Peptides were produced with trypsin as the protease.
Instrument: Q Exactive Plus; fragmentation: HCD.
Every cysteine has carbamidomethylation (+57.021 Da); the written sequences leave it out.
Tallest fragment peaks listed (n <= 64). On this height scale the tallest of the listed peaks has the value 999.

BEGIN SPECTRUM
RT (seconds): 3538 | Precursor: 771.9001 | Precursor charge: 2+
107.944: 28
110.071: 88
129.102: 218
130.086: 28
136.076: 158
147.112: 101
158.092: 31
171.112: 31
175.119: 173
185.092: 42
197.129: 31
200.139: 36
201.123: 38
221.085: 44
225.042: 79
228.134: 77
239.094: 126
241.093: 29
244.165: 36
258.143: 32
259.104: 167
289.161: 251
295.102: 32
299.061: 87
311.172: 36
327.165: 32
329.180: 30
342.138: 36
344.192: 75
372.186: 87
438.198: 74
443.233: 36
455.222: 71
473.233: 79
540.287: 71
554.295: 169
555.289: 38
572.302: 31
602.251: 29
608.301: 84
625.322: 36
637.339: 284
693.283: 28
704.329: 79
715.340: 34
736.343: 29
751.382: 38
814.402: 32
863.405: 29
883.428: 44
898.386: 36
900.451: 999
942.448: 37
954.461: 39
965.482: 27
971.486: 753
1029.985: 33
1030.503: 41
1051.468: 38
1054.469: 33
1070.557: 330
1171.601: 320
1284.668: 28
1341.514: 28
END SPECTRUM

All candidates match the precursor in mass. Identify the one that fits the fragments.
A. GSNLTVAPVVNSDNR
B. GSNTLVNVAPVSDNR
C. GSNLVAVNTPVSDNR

GSNLTVAPVVNSDNR, labeled A. The b and y ions that match come to 11 for A, 8 for B and 6 for C.

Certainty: almost certain, 99%
Peak labels:
| m/z | ion |
|---|---|
| 900.45 | y8 |
| 971.49 | y9 |
| 1070.56 | y10 |
| 1171.60 | y11 |
| 289.16 | y2 |
| 175.12 | y1 |
| 554.30 | b6-H2O |
| 259.10 | b3 |
| 372.19 | b4 |
| 473.23 | b5 |
| 704.33 | y6 |
| 228.13 | internal NL |
| 344.19 | a4 |
| 455.22 | b5-H2O |
| 883.43 | y8-NH3 |
| 954.46 | y9-NH3 |
| 201.12 | internal TV |
| 625.32 | b7-H2O |
| 200.14 | internal NL-CO |
| 311.17 | internal NLT-H2O |
| 572.30 | b6 |
| 197.13 | internal PV |
| 158.09 | y1-NH3 |
| 171.11 | internal VA |
| 329.18 | internal NLT |
| 241.09 | b3-H2O |